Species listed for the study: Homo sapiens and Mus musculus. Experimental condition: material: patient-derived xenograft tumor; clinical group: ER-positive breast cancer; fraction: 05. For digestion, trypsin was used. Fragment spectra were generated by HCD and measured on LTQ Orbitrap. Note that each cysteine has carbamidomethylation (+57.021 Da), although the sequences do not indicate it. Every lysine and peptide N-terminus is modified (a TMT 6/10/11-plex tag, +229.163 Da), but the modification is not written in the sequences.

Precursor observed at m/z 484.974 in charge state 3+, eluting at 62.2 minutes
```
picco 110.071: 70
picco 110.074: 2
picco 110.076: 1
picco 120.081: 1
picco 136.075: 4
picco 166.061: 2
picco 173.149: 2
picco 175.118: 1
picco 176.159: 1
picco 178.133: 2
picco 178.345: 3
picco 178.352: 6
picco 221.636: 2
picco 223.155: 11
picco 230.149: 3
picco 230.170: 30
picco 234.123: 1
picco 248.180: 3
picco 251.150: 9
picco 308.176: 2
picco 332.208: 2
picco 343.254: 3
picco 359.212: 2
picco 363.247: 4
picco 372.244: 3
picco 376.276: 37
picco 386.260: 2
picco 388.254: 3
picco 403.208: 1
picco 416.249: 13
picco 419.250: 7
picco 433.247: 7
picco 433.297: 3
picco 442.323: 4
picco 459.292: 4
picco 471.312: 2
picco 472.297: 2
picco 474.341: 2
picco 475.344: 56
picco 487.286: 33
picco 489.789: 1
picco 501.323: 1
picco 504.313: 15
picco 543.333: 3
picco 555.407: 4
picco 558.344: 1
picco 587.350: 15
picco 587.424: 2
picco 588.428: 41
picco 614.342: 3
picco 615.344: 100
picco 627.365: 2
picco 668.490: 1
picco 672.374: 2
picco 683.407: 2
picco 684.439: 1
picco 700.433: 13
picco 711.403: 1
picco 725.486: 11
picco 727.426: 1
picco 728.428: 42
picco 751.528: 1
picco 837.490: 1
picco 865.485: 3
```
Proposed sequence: WAQIHLVK
Estimated confidence: 99%
Other possibilities: none close
Formula: C64[13C]8H115N15[15N]2O14
Calculated mass: 1451.9018 Da
Intensity explained: 82%
Bonds covered: 7 of 7
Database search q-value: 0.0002
Species: Homo sapiens
Fragment assignments: 110.071: Imm-H | 223.155: int IH-CO | 230.170: cleaved tag | 251.150: int IH | 363.247: y(4)++ | 376.276: y(1) | 388.254: a(1) | 416.249: b(1) | 433.247: b(5)++ | 459.292: a(2) | 475.344: y(2) | 487.286: b(2) | 489.789: b(6)++ | 587.350: a(3) | 588.428: y(3) | 615.344: b(3) | 700.433: a(4) | 711.403: b(4)-NH3 | 725.486: y(4) | 728.428: b(4) | 837.490: a(5) | 865.485: b(5)